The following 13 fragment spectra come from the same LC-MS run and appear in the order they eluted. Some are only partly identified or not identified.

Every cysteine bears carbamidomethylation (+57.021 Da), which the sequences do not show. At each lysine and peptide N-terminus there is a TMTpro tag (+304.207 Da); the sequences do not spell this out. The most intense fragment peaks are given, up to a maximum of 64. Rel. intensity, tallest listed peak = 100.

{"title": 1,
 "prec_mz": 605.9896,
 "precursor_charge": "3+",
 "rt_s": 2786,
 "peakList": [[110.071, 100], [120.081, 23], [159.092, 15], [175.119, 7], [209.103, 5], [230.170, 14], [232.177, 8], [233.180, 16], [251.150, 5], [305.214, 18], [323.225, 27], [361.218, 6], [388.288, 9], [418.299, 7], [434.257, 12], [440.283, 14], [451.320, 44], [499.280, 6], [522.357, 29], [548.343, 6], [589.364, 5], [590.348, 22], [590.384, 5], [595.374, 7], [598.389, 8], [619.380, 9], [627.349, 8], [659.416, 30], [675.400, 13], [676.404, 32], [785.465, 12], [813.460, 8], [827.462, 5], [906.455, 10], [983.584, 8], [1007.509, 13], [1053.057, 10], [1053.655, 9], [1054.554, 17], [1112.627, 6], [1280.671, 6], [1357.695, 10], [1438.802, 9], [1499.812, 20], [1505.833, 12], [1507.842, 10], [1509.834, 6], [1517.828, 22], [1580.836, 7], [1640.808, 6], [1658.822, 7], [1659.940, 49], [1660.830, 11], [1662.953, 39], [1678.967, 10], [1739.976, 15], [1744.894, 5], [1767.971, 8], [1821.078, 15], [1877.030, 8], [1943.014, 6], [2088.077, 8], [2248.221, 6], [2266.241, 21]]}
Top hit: none found
Precursor neutral mass: 1814.947 Da

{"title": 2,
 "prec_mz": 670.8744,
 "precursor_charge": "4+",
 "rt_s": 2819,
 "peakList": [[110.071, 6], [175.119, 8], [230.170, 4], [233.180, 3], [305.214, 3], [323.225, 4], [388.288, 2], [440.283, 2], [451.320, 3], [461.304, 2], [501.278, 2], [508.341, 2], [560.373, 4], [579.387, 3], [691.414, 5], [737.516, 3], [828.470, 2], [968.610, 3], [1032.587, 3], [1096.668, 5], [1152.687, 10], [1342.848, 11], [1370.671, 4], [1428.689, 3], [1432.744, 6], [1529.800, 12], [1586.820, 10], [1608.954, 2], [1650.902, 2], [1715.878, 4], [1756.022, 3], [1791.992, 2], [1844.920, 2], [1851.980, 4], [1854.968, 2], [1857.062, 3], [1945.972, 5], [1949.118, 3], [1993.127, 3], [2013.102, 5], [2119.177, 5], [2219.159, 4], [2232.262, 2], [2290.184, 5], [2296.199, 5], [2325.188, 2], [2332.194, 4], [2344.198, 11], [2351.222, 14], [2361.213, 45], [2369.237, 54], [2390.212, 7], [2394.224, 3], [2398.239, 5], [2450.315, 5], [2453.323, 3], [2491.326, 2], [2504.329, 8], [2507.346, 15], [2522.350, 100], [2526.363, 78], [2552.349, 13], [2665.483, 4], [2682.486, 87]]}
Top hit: not identified
Precursor neutral mass: 2679.468 Da

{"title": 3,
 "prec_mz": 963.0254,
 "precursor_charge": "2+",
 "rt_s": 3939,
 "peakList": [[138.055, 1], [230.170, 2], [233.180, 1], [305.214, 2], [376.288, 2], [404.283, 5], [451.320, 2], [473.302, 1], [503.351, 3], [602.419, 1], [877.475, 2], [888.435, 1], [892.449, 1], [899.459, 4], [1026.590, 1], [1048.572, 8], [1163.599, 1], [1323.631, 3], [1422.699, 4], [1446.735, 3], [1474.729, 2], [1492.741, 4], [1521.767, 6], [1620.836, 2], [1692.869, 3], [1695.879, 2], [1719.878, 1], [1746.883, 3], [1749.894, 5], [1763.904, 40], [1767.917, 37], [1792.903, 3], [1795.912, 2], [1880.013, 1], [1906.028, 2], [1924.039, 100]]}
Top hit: unknown
Precursor neutral mass: 1924.036 Da

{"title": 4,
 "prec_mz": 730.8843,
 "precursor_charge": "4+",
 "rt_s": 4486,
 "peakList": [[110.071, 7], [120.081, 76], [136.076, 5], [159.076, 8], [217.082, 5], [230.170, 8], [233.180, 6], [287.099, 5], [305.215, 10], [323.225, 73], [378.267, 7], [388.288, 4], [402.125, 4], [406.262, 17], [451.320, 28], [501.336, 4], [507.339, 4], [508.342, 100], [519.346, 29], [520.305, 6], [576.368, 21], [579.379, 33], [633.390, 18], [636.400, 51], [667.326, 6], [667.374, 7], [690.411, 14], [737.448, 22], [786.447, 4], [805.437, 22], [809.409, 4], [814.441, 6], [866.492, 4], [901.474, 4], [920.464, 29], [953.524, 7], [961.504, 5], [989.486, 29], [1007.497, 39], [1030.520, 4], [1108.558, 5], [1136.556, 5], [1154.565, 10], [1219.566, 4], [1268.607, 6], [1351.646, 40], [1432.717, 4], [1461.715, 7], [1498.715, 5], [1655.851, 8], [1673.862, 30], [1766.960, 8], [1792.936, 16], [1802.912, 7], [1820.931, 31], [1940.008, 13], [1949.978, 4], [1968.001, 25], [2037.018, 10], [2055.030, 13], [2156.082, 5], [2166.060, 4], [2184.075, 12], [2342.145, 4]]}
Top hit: not identified
Precursor neutral mass: 2919.508 Da

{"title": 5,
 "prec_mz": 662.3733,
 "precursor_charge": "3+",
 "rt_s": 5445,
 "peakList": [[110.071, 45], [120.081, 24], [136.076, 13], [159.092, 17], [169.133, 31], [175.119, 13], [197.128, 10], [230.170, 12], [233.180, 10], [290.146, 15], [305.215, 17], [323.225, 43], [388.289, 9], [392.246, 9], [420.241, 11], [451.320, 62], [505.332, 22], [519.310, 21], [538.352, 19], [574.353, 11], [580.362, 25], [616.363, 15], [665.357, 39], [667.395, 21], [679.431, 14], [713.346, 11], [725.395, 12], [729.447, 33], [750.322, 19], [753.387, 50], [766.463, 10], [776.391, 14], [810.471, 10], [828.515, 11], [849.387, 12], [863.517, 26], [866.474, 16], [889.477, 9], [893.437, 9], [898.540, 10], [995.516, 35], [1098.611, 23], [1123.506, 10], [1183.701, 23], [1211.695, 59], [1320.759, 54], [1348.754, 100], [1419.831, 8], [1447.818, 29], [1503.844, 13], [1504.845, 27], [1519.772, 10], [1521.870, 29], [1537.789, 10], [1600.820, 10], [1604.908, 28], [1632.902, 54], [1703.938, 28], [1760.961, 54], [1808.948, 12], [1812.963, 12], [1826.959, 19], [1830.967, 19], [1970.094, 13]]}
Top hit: no peptide assigned
Precursor neutral mass: 1984.098 Da

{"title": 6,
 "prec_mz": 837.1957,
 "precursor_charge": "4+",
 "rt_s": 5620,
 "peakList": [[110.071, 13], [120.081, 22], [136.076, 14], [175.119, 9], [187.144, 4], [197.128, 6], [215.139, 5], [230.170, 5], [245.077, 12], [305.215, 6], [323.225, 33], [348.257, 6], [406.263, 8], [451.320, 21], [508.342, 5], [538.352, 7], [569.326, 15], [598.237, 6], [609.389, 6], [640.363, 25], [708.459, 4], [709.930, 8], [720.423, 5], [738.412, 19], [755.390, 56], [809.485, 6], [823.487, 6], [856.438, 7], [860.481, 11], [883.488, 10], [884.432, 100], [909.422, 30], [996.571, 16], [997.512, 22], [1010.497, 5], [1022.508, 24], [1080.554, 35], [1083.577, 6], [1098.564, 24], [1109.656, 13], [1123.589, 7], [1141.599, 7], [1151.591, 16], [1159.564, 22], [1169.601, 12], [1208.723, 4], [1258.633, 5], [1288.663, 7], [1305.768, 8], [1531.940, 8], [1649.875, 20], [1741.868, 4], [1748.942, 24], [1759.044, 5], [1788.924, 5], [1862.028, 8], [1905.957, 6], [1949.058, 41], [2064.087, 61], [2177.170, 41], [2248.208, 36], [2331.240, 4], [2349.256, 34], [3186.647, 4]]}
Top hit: no peptide assigned
Precursor neutral mass: 3344.754 Da

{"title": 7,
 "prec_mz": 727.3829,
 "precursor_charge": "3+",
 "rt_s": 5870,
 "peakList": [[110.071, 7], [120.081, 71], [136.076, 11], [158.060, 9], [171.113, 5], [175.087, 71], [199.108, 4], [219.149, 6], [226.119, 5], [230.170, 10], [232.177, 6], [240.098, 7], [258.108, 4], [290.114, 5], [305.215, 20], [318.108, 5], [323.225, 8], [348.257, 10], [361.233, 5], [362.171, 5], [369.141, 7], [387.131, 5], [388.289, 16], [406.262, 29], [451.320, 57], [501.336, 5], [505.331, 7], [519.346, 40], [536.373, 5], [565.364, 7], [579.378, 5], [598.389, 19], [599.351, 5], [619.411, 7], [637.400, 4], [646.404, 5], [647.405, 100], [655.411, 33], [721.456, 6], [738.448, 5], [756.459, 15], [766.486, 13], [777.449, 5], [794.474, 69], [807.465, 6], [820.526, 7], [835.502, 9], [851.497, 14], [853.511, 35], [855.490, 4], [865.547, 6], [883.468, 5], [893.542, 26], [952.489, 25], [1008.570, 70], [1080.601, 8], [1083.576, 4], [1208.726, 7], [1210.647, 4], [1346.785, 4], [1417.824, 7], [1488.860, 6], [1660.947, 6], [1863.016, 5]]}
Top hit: none found
Precursor neutral mass: 2179.127 Da

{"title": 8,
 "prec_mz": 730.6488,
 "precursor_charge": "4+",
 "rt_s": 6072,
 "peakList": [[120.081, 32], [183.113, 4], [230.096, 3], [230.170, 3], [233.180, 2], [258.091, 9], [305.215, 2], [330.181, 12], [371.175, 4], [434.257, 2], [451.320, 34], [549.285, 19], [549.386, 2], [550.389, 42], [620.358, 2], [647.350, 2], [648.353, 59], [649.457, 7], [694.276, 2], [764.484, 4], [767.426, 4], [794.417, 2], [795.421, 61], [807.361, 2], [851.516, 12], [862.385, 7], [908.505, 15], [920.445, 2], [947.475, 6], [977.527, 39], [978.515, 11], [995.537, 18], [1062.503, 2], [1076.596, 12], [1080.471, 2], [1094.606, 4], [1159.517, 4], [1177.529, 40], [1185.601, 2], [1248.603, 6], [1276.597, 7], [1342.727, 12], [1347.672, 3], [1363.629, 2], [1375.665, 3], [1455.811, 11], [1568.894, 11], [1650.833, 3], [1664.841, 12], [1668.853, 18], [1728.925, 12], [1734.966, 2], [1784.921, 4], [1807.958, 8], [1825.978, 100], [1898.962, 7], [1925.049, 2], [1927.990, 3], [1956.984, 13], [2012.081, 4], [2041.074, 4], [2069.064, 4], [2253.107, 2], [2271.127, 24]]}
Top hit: unassigned
Precursor neutral mass: 2918.566 Da

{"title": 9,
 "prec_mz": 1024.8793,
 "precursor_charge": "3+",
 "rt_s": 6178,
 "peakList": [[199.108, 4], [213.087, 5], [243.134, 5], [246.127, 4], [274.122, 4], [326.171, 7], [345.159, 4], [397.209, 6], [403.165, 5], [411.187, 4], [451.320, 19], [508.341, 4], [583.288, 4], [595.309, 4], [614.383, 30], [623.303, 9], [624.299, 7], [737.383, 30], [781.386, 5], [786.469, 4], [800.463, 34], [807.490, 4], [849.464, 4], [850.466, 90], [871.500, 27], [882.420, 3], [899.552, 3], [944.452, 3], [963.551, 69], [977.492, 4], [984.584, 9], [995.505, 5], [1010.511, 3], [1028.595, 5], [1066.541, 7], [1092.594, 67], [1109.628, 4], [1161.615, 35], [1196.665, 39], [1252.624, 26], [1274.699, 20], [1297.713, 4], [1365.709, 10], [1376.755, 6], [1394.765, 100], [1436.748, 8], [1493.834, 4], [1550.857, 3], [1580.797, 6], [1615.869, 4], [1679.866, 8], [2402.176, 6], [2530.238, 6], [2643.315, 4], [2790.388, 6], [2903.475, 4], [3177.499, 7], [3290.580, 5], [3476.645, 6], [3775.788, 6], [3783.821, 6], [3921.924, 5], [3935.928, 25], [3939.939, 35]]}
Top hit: unknown
Precursor neutral mass: 3071.616 Da

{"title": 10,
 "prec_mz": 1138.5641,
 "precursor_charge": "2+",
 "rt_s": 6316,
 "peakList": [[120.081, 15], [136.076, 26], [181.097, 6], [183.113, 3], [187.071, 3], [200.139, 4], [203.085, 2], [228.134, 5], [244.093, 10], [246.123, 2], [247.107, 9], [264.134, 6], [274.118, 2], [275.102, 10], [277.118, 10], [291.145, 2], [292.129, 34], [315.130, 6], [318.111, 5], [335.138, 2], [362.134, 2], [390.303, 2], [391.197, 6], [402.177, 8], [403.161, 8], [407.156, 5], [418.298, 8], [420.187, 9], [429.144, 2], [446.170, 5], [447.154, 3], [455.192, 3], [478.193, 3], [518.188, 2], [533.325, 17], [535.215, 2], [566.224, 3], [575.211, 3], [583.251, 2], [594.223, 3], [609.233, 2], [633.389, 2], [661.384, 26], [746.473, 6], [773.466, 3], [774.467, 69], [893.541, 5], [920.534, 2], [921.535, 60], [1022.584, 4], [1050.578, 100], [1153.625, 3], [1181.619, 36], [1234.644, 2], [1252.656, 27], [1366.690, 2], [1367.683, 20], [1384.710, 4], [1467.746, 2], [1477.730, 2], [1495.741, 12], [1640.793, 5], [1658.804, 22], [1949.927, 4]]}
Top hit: no peptide assigned
Precursor neutral mass: 2275.114 Da

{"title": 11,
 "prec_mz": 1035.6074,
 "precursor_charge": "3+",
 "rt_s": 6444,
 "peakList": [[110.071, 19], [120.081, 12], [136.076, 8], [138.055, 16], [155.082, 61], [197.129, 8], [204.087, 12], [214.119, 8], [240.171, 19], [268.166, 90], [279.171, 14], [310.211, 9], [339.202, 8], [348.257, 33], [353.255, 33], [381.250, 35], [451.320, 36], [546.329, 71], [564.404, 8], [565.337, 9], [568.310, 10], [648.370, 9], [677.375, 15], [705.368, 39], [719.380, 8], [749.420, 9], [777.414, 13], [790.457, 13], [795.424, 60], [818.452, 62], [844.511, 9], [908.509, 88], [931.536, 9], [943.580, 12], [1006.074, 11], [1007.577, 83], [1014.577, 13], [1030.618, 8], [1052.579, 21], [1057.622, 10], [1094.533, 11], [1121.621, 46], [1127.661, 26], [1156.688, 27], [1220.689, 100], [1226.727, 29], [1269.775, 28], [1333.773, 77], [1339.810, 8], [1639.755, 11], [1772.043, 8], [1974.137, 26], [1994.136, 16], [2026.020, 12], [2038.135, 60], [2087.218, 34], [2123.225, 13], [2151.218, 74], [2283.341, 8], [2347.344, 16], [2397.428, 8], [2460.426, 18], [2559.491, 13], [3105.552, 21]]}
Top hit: unassigned
Precursor neutral mass: 3103.800 Da

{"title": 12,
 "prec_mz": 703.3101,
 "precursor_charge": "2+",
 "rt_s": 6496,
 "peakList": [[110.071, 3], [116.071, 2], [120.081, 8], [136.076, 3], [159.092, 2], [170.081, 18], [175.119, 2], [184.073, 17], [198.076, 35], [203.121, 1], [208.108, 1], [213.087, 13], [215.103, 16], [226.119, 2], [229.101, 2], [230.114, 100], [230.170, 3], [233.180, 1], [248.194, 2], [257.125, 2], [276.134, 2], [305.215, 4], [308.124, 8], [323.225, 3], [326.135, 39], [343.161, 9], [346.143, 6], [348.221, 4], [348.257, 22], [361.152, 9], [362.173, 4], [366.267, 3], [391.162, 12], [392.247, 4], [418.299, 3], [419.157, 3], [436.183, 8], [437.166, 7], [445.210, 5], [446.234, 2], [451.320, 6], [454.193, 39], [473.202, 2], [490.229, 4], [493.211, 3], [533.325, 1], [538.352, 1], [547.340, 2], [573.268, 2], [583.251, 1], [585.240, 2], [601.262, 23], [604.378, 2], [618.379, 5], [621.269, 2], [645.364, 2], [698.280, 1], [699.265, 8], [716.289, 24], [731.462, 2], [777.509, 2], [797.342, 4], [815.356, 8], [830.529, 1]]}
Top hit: unidentified
Precursor neutral mass: 1404.606 Da

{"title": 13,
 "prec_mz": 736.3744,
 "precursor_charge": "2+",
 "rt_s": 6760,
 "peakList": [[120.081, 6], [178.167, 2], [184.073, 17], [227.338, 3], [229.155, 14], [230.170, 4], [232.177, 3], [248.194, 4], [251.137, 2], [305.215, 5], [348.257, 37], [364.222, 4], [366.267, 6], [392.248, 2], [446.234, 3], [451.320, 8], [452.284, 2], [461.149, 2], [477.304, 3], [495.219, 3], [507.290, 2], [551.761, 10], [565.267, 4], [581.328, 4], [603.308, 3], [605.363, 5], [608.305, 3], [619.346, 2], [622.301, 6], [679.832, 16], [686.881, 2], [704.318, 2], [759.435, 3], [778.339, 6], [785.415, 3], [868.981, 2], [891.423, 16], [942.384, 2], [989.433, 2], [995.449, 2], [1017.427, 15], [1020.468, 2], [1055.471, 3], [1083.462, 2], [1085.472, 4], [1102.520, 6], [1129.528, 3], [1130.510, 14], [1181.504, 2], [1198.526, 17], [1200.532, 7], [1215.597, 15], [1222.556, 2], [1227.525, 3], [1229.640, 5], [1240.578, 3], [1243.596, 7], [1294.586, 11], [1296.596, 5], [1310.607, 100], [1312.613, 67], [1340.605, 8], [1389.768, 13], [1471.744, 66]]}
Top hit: no confident match
Precursor neutral mass: 1470.734 Da

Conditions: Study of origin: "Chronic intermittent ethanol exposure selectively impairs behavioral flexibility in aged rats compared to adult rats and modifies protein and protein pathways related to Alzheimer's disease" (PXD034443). Taxonomy: Rattus norvegicus. Cleaved with trypsin. MS instrument: Q Exactive HF.